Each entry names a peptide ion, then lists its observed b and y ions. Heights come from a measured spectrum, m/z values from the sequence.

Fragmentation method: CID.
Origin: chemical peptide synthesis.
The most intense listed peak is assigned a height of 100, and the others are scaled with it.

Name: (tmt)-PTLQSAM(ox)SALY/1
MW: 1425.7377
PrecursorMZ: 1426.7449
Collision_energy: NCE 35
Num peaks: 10
428.2707 2 b2
541.3547 6 b3
669.4133 19 b4
756.4453 13 b5
827.4824 22 b6
886.3975 2 y8
974.5178 14 b7
1061.5498 16 b8
1132.5870 48 b9
1245.6710 100 b10

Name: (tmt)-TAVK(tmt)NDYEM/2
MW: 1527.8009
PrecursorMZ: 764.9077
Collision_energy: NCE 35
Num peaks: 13
331.2179 4 b1
402.2550 5 b2
429.7943 5 b4 2+
486.8158 6 b5 2+
501.3234 5 b3
544.3292 100 b6 2+
625.8609 17 b7 2+
690.3822 40 b8 2+
858.5813 3 b4
1028.4921 7 y6
1087.6511 1 b6
1127.5604 3 y7
1198.5975 5 y8

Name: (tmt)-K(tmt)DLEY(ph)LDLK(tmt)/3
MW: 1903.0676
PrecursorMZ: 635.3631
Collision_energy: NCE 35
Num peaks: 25
294.2177 5 b1 2+
302.6970 7 y3 2+
351.7312 86 b2 2+
376.2757 15 y1
408.2732 16 b3 2+
472.7945 24 b4 2+
489.3598 55 y2
545.2751 6 y6 2+
587.4281 5 b1
594.3093 38 b5 2+
601.8172 2 y7 2+
604.3867 38 y3
650.8514 13 b6 2+
659.3307 6 y8 2+
702.4550 5 b2
708.3648 100 b7 2+
717.4708 12 y4
764.9069 12 b8 2+
815.5391 3 b3
944.5817 1 b4
960.5005 8 y5
1089.5431 2 y6
1202.6271 15 y7
1317.6541 2 y8
1415.7224 1 b7

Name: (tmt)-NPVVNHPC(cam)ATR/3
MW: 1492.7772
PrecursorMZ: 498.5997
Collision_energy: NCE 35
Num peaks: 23
175.1190 4 y1
276.1666 1 y2
302.6472 34 y5 2+
344.2131 13 b1
347.2037 8 y3
371.1767 6 y6 2+
428.1982 5 y7 2+
441.2659 3 b2
445.7559 18 b6 2+
477.7323 16 y8 2+
507.2344 12 y4
540.3343 15 b3
574.2976 9 b8 2+
575.7929 7 y10 2+
604.2872 100 y5
609.8162 3 b9 2+
639.4027 17 b4
660.3400 5 b10 2+
741.3461 6 y6
753.4457 40 b5
855.3890 5 y7
890.5046 8 b6
954.4574 2 y8

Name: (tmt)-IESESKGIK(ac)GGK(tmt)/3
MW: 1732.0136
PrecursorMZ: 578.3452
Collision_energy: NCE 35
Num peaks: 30
188.6415 2 y1 2+
217.1522 2 y2 2+
245.6630 3 y3 2+
330.7157 35 y4 2+
343.2543 3 b1
376.2757 25 y1
387.2578 7 y5 2+
415.7685 16 y6 2+
433.2972 20 y2
452.2529 9 b6 2+
472.2969 14 b2
480.7636 10 b7 2+
490.3187 100 y3
523.3320 41 y8 2+
537.3057 54 b8 2+
559.3289 26 b3
587.8533 4 y9 2+
622.3584 54 b9 2+
631.3693 6 y10 2+
650.8691 21 b10 2+
660.4242 100 y4
679.3799 13 b11 2+
688.3715 6 b4
695.8906 7 y11 2+
773.5082 12 y5
775.4035 2 b5
830.5297 18 y6
903.4985 9 b6
960.5200 4 b7
1073.6040 8 b8

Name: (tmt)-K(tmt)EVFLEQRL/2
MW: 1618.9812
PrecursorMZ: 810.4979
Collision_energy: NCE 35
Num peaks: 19
288.2030 1 y2
416.2616 55 y3
481.8074 7 b4 2+
538.3494 7 b5 2+
545.3042 5 y4
587.4281 17 b1
602.8707 16 b6 2+
658.3882 7 y5
666.9000 21 b7 2+
716.4707 32 b2
744.9506 74 b8 2+
805.4567 4 y6
815.5391 7 b3
904.5251 26 y7
962.6075 16 b4
1033.5676 17 y8
1075.6915 19 b5
1204.7341 100 b6
1332.7927 7 b7

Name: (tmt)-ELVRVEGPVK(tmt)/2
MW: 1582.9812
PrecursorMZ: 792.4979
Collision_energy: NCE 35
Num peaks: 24
359.2128 14 b1
376.2757 35 y1
472.2969 14 b2
475.3441 5 y2
478.2923 3 b6 2+
507.3189 2 y7 2+
555.3295 3 b8 2+
556.8531 4 y8 2+
571.3653 13 b3
572.3969 15 y3
604.8636 4 b9 2+
613.3951 71 y9 2+
629.4184 100 y4
727.4664 22 b4
758.4610 18 y5
826.5348 8 b5
857.5294 20 y6
955.5774 79 b6
1012.5989 8 b7
1013.6305 9 y7
1109.6516 2 b8
1112.6989 6 y8
1208.7201 20 b9
1225.7830 9 y9